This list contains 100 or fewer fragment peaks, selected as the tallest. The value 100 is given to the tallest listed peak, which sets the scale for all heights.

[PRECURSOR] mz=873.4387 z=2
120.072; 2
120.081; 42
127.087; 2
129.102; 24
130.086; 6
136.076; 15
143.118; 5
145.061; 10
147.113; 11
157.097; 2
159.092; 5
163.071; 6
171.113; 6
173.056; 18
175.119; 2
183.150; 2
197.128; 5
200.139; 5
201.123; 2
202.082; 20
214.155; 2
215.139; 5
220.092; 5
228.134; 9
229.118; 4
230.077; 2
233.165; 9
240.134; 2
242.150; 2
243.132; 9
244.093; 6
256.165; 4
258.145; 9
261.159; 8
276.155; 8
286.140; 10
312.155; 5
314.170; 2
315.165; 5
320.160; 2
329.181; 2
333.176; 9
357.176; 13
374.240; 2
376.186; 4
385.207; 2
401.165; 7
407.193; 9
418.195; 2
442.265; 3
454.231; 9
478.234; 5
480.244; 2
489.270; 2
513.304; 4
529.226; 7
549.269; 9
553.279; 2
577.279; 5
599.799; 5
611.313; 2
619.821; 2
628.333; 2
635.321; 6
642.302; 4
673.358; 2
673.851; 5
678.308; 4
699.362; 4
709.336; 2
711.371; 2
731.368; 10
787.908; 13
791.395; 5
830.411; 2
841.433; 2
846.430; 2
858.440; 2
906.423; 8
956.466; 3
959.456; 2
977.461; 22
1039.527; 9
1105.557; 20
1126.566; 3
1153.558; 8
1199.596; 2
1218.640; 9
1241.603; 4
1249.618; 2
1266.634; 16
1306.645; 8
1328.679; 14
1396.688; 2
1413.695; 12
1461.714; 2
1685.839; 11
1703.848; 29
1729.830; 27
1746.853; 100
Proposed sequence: AKELANTFYDLFLGGS
Match confidence: confident, 98%
Modifications: none
Molecular formula: C81H120N18O25
Theoretical neutral mass: 1744.8672 Da
Mass error: -2.5 ppm
Share of listed intensity explained: 25%
Bonds covered: 9 of 15
Protein match: GH18 domain-containing protein (NEMVEDRAFT_v1g129669, A7SSA8)
Protein's organism: Nematostella vectensis
Precursor neutral mass: 1744.863 Da
Fragment assignments:
163.071: y2 +GS
220.092: y3 +G
333.176: y4 +L
480.244: y5 +F
200.139: b2 +AK
329.181: b3 +E
442.265: b4 +L
513.304: b5 +A
1153.558: b10
577.279: b10²⁺
1266.634: b11 +L
1413.695: b12 +F
145.061: y2-H2O
202.082: y3-H2O
315.165: y4-H2O
312.155: b3-NH3
711.371: b7-NH3
858.440: b8-NH3
1249.618: b11-NH3
228.134: int LGG
314.170: int ELA
376.186: int DLF
489.270: int DLFL
120.081: imm F
136.076: imm Y

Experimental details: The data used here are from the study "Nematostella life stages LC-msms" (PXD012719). The sample derives from Nematostella vectensis. Digest: trypsin. The data come from Q Exactive. These are deconvoluted peaks, so an ion of higher charge, the precursor included, can appear at its 1+ m/z.